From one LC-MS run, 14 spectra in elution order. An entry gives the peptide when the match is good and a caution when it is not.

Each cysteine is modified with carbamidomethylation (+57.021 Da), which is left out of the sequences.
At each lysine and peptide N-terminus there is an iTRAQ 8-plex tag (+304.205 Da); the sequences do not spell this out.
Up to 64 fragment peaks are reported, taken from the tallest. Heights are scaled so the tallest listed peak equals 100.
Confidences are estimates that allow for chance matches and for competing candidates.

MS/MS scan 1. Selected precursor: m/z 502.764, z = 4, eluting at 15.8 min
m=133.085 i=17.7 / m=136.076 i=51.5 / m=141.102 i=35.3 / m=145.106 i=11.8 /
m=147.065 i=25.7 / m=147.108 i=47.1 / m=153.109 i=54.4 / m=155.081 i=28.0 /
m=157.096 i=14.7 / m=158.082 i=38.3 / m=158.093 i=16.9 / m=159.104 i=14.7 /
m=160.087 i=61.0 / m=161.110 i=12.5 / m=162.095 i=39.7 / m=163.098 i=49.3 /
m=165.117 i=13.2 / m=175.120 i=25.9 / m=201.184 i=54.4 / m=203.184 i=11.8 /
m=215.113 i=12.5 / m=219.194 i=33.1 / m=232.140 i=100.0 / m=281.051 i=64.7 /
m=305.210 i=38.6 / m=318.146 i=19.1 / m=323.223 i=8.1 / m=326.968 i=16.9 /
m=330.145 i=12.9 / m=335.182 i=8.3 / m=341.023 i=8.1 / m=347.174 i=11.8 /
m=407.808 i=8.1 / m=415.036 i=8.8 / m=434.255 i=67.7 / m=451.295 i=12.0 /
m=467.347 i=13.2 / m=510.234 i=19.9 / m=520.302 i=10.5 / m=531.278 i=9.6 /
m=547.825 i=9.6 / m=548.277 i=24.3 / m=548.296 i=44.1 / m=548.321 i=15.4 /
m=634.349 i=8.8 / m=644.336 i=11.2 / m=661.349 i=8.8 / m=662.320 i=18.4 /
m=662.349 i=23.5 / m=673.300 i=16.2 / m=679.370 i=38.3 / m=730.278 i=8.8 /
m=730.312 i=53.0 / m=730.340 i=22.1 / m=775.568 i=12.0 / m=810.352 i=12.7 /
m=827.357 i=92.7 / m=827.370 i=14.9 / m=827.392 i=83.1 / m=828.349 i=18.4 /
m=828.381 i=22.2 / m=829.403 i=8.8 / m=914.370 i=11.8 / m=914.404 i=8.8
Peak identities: none made
Hits: no confident match

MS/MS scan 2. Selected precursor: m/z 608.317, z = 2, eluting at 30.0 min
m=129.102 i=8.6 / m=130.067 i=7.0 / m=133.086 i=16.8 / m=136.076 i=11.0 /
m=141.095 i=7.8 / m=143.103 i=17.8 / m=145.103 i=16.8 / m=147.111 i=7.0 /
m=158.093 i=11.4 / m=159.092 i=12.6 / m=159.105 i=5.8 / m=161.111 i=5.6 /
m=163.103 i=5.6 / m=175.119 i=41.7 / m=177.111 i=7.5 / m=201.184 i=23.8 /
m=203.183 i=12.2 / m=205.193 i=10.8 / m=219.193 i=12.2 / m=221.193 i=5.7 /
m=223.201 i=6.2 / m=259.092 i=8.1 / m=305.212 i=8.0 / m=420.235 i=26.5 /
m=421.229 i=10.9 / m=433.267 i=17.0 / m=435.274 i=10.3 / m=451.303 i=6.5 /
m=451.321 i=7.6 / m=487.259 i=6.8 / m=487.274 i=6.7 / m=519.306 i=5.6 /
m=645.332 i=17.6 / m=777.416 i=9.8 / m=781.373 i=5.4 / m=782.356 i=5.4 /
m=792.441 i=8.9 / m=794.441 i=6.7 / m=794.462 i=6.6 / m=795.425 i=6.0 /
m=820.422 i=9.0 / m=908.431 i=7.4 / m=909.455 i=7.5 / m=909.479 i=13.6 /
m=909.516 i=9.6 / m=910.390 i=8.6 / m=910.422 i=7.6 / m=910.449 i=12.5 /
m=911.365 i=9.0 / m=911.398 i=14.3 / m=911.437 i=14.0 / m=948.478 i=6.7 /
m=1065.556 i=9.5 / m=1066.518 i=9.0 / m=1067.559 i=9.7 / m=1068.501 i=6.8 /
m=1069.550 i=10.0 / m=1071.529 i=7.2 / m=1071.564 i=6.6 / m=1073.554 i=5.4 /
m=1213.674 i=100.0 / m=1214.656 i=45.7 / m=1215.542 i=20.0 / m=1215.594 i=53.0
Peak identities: none made
Hits: no reliable match

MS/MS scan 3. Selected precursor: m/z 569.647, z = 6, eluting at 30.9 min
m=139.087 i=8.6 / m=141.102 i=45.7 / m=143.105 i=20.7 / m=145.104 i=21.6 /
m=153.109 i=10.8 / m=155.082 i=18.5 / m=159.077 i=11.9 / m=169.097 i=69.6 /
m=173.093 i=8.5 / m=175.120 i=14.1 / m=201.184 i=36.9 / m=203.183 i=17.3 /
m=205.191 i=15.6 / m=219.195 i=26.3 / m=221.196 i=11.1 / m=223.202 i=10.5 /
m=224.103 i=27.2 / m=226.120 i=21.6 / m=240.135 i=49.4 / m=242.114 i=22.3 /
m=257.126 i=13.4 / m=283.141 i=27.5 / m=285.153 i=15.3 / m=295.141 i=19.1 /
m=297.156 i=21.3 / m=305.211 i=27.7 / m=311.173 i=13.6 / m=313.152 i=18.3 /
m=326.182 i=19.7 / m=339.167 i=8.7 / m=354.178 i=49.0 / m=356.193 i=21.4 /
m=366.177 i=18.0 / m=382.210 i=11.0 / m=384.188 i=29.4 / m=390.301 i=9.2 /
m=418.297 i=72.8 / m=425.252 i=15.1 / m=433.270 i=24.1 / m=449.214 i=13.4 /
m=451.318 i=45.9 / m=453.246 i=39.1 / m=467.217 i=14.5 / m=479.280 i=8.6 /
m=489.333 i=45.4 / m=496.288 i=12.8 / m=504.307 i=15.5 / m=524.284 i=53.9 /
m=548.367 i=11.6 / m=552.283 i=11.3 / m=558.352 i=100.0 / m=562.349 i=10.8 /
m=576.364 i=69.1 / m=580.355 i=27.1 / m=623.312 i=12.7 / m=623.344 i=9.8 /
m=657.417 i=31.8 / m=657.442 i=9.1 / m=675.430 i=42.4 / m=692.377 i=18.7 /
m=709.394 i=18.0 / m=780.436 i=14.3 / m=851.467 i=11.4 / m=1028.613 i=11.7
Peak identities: 451.318: y1+ | 580.355: y2+ | 709.394: y3+ | 780.436: y4+ | 851.467: y5+ | 418.297: b1+ | 489.333: b2+ | 576.364: b3+ | 675.430: b4+ | 1028.613: b9+ | 562.349: y2-H2O+ | 692.377: y3-NH3+ | 382.210: y4-NH3++ | 453.246: y6-NH3++ | 558.352: b3-H2O+ | 657.417: b4-H2O+ | 390.301: a1+ | 548.367: a3+ | 224.103: int(PGS-H2O) | 226.120: int(PAG) | 240.135: int(AAP) | 242.114: int(PGS) | 283.141: int(PAGG) | 285.153: int(GGAV) | 297.156: int(AAPG) | 311.173: int(AAPA) | 313.152: int(APGS) | 354.178: int(PAGGA) | 384.188: int(PGSAA) | 305.211: intact tag
Hits:
  LASVPAGGAVAVSAAPGSAAPAAGSTPAAAEEK (strong, 90%)

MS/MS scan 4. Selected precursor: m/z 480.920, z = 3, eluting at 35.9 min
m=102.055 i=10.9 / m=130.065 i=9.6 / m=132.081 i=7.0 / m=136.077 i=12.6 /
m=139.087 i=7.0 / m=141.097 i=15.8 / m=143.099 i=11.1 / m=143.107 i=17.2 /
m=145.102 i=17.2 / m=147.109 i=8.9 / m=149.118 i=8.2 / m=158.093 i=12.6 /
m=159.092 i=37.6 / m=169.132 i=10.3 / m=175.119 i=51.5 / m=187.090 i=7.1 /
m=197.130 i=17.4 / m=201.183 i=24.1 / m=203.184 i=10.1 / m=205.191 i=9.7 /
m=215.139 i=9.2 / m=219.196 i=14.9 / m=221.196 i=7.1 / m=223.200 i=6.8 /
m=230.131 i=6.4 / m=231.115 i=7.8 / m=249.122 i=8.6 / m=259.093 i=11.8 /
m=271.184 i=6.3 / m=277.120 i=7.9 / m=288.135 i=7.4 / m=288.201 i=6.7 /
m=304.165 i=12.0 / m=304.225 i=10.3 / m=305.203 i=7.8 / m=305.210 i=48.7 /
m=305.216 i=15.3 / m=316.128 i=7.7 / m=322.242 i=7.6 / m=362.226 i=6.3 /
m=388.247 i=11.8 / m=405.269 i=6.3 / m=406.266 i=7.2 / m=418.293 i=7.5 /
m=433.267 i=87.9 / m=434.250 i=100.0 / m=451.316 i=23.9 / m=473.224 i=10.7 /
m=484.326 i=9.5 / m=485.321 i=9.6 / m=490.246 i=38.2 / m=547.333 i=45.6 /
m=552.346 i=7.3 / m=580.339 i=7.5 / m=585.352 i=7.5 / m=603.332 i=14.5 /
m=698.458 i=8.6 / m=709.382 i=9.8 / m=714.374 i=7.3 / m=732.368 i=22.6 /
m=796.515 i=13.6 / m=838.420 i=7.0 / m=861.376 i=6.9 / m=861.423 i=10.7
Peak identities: 175.119: y1+ | 304.165: y2+ | 490.246: y3+ | 603.332: y4+ | 732.368: y5+ | 861.423: y6+ | 433.267: b1+ | 580.339: b2+ | 709.382: b3+ | 838.420: b4+ | 158.093: y1-NH3+ | 405.269: a1+ | 552.346: a2+ | 102.055: imm(E) | 159.092: imm(W)
Hits:
  QFEEIWER (very strong, 99%)

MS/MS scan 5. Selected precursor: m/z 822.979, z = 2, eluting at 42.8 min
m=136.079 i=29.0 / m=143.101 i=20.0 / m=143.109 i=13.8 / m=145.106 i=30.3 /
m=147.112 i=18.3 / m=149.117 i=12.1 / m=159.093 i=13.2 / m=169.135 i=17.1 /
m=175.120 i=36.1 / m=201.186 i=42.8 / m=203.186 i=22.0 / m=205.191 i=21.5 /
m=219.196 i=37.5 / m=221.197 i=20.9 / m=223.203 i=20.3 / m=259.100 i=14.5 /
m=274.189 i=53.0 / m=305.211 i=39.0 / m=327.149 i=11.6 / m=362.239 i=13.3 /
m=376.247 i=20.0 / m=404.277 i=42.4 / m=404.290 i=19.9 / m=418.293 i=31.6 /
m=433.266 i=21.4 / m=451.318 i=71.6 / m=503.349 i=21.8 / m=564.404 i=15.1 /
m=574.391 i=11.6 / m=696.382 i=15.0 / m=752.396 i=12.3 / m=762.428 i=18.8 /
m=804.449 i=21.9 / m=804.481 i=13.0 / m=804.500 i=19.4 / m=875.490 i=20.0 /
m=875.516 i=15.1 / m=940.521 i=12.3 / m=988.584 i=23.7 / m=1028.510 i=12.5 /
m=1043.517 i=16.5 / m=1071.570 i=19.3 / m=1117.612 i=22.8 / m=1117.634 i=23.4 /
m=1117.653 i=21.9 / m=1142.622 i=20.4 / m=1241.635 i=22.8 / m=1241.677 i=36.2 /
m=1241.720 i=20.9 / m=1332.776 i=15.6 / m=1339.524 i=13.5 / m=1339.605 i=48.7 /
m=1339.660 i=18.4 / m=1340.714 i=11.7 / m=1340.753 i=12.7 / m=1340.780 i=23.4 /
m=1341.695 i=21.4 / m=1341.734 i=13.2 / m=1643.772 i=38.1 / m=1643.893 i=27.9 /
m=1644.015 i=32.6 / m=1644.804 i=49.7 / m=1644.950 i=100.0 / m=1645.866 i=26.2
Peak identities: 175.120: y1+ | 274.189: y2+ | 940.521: y9+ | 1071.570: y10+ | 1142.622: y11+ | 1241.677: y12+ | 404.277: b1+ | 503.349: b2+ | 574.391: b3+ | 696.382: y6-NH3+ | 1644.950: precursor+ | 159.093: imm(W) | 305.211: intact tag
Hits:
  VVAMGVAPWGVVR (very strong, 99%)

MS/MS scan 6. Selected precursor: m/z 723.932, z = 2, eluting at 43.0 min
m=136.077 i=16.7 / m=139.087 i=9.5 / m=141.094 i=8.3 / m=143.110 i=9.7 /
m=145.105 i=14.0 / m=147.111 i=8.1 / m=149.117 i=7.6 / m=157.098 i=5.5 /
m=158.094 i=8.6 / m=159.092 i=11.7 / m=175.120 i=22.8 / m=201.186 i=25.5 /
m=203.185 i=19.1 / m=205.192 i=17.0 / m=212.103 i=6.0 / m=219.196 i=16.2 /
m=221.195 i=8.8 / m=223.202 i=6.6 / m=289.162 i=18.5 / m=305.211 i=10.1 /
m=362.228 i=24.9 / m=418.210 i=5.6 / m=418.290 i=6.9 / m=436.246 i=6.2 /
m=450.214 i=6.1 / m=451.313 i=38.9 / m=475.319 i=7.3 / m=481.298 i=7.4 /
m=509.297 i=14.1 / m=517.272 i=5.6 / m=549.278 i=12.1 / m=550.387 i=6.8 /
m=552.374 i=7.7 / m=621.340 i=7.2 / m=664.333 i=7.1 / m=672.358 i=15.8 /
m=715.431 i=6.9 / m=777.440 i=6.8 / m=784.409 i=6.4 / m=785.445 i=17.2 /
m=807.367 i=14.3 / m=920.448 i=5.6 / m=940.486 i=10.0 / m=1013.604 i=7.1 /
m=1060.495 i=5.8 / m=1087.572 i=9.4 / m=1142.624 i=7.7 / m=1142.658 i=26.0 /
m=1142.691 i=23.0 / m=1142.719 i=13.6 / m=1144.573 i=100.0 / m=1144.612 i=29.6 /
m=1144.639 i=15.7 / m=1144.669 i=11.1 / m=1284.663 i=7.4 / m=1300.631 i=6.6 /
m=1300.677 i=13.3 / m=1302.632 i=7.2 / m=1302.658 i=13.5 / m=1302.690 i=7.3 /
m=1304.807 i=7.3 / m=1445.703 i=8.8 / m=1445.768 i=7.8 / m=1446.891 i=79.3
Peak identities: none made
Hits: no reliable match

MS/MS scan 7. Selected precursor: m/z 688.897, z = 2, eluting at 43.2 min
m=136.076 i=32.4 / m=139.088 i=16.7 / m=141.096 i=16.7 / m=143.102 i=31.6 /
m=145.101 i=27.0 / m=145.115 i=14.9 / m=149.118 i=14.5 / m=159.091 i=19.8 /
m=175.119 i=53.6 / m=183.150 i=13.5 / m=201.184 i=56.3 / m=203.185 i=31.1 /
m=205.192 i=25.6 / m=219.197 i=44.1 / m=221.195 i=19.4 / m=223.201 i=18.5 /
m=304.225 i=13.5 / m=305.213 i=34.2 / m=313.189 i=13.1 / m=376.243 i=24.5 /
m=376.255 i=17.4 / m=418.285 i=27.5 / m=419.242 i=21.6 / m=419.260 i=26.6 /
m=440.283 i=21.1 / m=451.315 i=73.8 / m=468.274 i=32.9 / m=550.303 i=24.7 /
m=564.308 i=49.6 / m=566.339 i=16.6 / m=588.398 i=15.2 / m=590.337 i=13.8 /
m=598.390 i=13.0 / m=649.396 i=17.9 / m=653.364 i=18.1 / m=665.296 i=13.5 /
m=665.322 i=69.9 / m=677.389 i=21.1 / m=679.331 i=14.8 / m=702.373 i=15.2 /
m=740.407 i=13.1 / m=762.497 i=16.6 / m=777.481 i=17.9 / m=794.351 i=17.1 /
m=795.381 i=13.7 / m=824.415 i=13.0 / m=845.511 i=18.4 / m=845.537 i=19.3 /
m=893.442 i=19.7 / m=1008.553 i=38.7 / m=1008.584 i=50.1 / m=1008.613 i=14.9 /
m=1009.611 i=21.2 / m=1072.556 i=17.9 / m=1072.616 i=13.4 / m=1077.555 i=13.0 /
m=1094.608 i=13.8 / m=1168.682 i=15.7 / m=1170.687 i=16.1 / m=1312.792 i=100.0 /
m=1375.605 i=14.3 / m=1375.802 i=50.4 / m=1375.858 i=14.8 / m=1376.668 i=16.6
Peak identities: 175.119: y1+ | 649.396: y5+ | 762.497: y6+ | 468.274: b1+ | 777.481: b4-CH4SO+ | 440.283: a1+ | 136.076: imm(Y) | 305.213: intact tag
Hits:
  YM(+15.99)ILLFTR (strong, 90%)

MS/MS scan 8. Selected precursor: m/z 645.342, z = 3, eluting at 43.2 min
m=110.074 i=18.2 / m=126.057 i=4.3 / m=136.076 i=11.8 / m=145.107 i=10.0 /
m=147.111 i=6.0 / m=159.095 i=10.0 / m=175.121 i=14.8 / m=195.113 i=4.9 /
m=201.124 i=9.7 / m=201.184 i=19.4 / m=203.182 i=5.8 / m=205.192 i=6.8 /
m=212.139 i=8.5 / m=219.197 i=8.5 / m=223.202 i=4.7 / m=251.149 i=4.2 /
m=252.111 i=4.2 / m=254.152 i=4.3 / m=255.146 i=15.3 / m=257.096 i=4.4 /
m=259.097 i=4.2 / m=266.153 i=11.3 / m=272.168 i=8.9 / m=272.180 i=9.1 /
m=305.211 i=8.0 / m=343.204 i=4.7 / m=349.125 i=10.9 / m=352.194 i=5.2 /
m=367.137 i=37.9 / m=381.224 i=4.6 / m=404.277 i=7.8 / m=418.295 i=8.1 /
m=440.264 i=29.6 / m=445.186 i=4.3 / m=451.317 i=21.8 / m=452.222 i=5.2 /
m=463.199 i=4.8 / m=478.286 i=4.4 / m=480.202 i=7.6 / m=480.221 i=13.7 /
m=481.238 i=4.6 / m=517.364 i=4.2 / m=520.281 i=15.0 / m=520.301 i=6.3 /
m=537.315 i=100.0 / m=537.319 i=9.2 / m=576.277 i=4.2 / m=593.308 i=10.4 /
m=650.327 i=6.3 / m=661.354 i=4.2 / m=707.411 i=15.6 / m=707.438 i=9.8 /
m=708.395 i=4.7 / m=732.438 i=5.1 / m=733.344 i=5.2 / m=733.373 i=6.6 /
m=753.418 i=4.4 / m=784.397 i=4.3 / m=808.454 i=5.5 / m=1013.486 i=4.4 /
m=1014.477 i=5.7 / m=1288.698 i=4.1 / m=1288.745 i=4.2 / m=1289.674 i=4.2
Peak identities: none made
Hits: unassigned

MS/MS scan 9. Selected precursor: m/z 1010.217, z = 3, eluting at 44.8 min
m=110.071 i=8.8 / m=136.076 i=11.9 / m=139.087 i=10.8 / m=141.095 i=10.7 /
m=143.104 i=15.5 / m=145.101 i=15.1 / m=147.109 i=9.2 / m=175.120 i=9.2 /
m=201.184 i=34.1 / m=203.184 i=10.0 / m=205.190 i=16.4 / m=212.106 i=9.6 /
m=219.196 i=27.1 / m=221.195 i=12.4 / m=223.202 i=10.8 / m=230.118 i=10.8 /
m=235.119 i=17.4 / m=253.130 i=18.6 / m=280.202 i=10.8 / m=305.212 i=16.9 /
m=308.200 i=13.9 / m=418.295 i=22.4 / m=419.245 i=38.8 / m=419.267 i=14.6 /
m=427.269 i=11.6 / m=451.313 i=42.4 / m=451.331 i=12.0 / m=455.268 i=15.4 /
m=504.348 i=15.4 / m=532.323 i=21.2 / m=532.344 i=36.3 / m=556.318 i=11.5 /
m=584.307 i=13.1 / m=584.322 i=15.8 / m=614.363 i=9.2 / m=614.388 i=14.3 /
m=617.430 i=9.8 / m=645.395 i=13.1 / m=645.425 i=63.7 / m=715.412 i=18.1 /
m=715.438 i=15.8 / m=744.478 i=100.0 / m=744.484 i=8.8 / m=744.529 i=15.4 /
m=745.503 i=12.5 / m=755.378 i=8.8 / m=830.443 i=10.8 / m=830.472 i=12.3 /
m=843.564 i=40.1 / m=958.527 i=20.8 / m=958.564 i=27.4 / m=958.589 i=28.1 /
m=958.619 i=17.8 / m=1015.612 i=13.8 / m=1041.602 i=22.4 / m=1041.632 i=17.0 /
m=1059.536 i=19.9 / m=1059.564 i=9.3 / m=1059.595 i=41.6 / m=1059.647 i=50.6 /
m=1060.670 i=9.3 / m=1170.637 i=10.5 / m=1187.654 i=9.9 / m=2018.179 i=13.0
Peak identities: 451.313: y1+ | 614.388: y2+ | 715.438: y3+ | 830.443: y4+ | 958.527: y5+ | 1059.564: y6+ | 532.344: b2+ | 645.425: b3+ | 744.484: b4+ | 843.564: b5+ | 958.589: b6+ | 1059.647: b7+ | 1041.632: b7-H2O+ | 504.348: a2+ | 617.430: a3+ | 308.200: int(PPI) | 455.268: int(PPIF) | 584.307: int(PPIFE) | 136.076: imm(Y) | 305.212: intact tag
Hits:
  NILVVDTPPIFEAGAQTQDTYK (very strong, 99%)

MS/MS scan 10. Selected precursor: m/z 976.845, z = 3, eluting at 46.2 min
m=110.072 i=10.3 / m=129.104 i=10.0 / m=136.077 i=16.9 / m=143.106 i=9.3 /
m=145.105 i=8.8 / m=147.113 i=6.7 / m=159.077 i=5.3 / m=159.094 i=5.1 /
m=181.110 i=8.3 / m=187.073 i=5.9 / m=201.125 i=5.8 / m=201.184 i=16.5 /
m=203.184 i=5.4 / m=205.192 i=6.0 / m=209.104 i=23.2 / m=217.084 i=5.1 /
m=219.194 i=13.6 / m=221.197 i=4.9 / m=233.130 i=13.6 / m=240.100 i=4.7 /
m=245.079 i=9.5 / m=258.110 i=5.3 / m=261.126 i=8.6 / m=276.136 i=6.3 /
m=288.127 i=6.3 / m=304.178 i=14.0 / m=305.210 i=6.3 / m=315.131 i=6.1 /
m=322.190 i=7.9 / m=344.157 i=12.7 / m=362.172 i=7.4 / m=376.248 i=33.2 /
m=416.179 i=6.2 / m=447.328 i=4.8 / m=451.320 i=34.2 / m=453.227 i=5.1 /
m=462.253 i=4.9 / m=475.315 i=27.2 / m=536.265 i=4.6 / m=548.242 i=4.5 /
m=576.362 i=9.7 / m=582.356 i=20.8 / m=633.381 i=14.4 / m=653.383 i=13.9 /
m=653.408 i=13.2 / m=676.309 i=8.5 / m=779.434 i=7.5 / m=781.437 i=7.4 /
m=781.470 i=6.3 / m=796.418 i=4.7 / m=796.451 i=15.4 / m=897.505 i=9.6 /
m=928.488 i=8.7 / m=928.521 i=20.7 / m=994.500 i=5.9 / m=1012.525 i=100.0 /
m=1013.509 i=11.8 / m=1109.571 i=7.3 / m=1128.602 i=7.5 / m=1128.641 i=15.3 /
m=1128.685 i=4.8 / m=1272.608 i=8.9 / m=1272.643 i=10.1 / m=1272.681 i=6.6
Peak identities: 451.320: y1+ | 582.356: y2+ | 653.408: y3+ | 781.470: y4+ | 928.521: y5+ | 1128.641: y7+ | 376.248: b1+ | 475.315: b2+ | 576.362: b3+ | 633.381: b4+ | 796.451: b5+ | 897.505: b6+ | 1012.525: b7+ | 1109.571: b8+ | 1272.643: b9+ | 994.500: b7-H2O+ | 447.328: a2+ | 159.077: int(TG) | 187.073: int(GE) | 201.125: int(VT) | 217.084: int(TD) | 233.130: int(PY-CO) | 240.100: int(EQ-H2O) | 258.110: int(EQ) | 261.126: int(PY) | 276.136: int(FQ) | 315.131: int(GEQ) | 362.172: int(PYT) | 416.179: int(TGEQ) | 136.077: imm(Y) | 305.210: intact tag
Hits:
  AVTGYTDPYTGEQISLFQAMK (very strong, 99%)

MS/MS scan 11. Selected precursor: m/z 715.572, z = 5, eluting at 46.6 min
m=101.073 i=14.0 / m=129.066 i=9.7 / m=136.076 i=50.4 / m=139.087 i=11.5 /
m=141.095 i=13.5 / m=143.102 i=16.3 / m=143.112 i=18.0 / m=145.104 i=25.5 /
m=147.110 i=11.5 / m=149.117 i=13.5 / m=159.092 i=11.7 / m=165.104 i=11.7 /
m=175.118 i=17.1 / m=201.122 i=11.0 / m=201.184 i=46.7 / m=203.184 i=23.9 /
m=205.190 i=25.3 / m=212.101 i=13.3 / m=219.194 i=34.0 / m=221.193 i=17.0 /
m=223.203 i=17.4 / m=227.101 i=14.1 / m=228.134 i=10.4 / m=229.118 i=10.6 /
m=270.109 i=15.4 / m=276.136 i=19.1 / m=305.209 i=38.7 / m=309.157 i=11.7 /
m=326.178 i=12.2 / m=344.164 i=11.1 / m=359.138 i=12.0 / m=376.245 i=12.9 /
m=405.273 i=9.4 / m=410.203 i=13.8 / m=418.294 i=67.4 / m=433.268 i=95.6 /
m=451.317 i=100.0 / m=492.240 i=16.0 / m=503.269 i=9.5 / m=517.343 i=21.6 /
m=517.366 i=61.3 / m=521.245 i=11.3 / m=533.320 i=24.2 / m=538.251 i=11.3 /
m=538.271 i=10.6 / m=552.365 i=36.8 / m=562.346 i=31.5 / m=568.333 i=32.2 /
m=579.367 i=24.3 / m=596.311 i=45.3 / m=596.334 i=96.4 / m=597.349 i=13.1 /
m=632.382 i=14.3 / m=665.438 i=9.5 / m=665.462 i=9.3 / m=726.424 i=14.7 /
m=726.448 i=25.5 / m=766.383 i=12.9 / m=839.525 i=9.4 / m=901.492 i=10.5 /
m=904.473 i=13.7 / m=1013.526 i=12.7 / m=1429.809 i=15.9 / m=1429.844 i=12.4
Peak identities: 451.317: y1+ | 579.367: y2+ | 726.448: y3+ | 839.525: y4+ | 433.268: b1+ | 596.334: b2+ | 904.473: b5+ | 562.346: y2-NH3+ | 405.273: a1+ | 568.333: a2+ | 309.157: int(PPN) | 410.203: int(PPNT) | 136.076: imm(Y) | 305.209: intact tag
Hits:
  QYPPNTQVEVQNDGAESAVFQQLFQK (strong, 90%)

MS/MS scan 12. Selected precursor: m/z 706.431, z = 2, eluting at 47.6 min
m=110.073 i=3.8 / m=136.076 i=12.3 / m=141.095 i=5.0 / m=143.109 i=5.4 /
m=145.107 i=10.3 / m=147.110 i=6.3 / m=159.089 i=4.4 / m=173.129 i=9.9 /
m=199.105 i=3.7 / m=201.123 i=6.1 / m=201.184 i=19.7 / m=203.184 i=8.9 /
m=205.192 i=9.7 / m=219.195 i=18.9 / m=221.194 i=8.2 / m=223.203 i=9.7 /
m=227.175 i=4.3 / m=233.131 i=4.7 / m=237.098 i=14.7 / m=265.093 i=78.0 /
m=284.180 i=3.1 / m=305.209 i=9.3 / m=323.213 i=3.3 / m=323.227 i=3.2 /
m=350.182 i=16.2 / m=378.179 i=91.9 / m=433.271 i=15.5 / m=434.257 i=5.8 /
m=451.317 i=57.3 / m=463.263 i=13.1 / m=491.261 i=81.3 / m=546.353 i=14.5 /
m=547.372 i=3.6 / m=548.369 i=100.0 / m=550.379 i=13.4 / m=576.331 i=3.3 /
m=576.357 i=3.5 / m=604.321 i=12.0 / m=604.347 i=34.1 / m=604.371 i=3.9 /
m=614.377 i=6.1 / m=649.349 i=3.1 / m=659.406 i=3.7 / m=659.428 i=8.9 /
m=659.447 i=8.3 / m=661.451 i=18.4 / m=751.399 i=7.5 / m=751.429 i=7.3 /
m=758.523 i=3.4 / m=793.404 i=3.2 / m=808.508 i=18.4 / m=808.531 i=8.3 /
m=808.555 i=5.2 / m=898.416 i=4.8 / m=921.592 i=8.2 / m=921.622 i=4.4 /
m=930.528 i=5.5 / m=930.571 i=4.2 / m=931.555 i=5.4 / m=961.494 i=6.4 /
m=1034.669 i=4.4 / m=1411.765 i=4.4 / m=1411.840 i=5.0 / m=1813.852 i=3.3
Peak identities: 451.317: y1+ | 548.369: y2+ | 661.451: y3+ | 808.531: y4+ | 433.271: y5++ | 604.347: b3+ | 751.399: b4+ | 576.331: a3+ | 1411.840: precursor+ | 305.209: intact tag
Hits:
  NQGFLPK (weak, 55%)
  something unlisted (weak, 45%)

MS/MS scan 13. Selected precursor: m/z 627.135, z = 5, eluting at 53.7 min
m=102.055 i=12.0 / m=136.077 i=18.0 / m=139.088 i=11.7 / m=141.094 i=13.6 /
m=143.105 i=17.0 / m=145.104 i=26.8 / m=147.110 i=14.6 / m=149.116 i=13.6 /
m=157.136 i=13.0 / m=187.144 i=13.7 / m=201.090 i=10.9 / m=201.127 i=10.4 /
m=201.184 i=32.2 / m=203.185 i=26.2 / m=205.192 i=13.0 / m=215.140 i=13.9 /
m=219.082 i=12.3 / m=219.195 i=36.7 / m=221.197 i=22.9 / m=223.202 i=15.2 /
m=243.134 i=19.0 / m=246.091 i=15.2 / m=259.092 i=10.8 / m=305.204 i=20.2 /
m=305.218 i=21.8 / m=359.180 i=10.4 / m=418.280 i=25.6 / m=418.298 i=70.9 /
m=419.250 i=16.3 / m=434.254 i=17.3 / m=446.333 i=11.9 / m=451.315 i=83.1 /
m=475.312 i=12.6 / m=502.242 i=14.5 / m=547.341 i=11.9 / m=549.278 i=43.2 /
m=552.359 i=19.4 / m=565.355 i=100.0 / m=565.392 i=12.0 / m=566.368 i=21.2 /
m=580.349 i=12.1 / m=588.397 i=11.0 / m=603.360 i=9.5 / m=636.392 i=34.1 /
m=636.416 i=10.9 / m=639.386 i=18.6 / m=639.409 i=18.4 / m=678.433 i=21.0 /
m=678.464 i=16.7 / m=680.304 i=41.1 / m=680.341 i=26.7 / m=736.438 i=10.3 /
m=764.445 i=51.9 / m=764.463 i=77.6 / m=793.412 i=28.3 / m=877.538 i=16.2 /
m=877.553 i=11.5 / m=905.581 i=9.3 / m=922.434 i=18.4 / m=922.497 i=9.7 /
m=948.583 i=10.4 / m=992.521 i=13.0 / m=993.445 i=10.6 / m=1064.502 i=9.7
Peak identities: 451.315: y1+ | 678.433: y3+ | 905.581: y5+ | 418.298: b1+ | 565.355: b2+ | 636.392: b3+ | 764.463: b4+ | 877.538: b5+ | 948.583: b6+ | 547.341: b2-H2O+ | 102.055: imm(E)
Hits:
  LFAQLAGDDMEVSATELMNILNK (strong, 90%)

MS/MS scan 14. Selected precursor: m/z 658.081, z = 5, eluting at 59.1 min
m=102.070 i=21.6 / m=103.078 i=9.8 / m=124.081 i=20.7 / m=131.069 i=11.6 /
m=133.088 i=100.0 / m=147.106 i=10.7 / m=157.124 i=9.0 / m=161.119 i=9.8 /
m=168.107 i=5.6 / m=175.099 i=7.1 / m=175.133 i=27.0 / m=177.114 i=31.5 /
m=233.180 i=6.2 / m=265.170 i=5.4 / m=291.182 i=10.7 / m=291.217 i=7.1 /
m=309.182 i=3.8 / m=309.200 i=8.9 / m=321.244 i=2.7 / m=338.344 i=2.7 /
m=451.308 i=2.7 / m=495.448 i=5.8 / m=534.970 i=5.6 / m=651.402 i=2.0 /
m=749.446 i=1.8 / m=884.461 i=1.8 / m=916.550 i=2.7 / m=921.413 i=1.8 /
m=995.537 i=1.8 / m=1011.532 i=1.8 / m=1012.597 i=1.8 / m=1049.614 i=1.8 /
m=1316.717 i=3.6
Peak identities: none made
Hits: no confident match

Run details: Sample from Felis catus. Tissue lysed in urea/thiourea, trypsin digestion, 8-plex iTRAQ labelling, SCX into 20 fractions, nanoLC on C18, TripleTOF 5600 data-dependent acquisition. Experimental condition: time: 7 days post-infection. Cleaved with trypsin. The peptides were measured on TripleTOF 5600.